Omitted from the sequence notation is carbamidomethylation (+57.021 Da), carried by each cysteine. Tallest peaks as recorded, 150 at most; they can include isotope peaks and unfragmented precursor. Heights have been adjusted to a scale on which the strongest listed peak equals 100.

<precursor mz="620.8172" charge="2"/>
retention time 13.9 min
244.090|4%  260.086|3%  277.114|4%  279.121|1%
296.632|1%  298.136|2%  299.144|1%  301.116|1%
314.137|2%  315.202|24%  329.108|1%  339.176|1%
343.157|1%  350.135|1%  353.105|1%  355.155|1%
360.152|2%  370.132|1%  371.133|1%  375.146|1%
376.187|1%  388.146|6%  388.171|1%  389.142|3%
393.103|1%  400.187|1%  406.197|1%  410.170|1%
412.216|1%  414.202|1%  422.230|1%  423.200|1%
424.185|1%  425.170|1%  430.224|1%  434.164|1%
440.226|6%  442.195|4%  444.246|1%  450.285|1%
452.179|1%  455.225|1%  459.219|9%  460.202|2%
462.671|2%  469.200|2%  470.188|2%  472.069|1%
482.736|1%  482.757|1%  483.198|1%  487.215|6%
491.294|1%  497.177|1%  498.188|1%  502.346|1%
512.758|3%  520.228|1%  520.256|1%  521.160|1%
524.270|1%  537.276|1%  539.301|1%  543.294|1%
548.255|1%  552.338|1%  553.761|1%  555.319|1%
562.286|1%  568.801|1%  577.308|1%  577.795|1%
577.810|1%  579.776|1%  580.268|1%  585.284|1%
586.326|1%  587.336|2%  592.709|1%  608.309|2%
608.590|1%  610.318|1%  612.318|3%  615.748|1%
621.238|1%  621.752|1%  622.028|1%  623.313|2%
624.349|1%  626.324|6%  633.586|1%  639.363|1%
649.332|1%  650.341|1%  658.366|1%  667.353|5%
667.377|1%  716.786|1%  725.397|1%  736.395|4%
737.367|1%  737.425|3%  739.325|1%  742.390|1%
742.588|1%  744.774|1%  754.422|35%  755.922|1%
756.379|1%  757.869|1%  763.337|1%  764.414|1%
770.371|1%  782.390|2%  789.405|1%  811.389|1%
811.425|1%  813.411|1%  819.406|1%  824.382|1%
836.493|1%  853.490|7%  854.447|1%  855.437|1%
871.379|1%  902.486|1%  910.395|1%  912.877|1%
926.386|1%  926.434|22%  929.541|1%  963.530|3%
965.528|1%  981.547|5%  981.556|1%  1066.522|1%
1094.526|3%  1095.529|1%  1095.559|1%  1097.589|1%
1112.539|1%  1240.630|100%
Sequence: SGDQVPARDPAK
ID confidence: 0.90
Chemical formula: C51H85N17O19 | Mass error: -0.7 ppm | Bonds covered: 7 of 11 | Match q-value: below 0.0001 | Organism: Caulobacter vibrioides | Order not fixed by the main ion series: G2-D3, P6-A7, R8-D9, P10-A11
Fragment annotation:
b3: 260.086
int(GDQ): 301.116
y3: 315.202
a4: 360.152
b4: 388.146
y4-H2O: 412.216
int(PARD): 440.226
a5: 459.219
b5-H2O: 469.200
b5-NH3: 470.188
b5: 487.215
int(PARDP): 537.276
y11²⁺: 577.308
y11²⁺+i: 577.810
y5: 586.326
y6-H2O: 639.363
y7: 754.422
y8: 853.490
b9: 926.434
y9-H2O: 963.530
y9: 981.547
a11: 1066.522
b11: 1094.526
b11+i: 1095.529
prec: 1240.630

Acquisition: The sample was taken from Caulobacter vibrioides NA1000. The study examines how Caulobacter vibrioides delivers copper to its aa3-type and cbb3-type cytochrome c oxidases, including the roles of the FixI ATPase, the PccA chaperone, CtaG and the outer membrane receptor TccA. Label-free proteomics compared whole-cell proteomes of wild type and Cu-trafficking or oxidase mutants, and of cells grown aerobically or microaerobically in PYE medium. Experimental condition: strain: NA1000; material: whole cells. Digestion was done with trypsin. Note that the instrument was timsTOF Pro.